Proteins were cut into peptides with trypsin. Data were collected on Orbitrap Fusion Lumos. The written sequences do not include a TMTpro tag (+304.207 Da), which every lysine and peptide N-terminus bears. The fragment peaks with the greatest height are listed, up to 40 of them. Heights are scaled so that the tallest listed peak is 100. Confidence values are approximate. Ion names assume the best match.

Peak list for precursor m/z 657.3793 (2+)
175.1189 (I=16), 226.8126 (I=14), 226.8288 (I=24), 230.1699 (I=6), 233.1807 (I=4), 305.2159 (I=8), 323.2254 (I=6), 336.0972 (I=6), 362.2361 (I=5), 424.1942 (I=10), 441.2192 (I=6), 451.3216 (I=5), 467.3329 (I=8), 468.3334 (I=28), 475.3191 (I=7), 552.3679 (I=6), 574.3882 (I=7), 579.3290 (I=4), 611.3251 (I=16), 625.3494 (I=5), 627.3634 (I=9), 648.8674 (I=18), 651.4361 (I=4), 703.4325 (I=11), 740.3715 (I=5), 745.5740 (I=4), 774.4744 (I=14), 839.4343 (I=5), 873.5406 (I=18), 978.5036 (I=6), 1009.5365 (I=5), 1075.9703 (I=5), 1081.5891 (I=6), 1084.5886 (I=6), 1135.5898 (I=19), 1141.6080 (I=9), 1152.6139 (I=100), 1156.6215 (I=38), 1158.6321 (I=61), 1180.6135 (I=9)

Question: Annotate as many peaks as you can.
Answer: y1 +R at 175.12; y3 +HE at 441.22; y5 +AV at 611.33; y6 +E at 740.37; y7 +V at 839.43; b1 +G at 362.24; b2 +I at 475.32; b3 +V at 574.39; b4 +E at 703.43; b5 +A at 774.47; b6 +V at 873.54; y3-NH3 at 424.19; precursor-NH3^2 at 648.87; tag ion at 305.22

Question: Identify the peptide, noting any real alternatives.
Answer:
  GIVEAVHER (0.99)

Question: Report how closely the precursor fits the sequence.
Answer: Computed m/z 657.3785, giving +1.3 ppm error.

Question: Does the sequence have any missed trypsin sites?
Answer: It has none.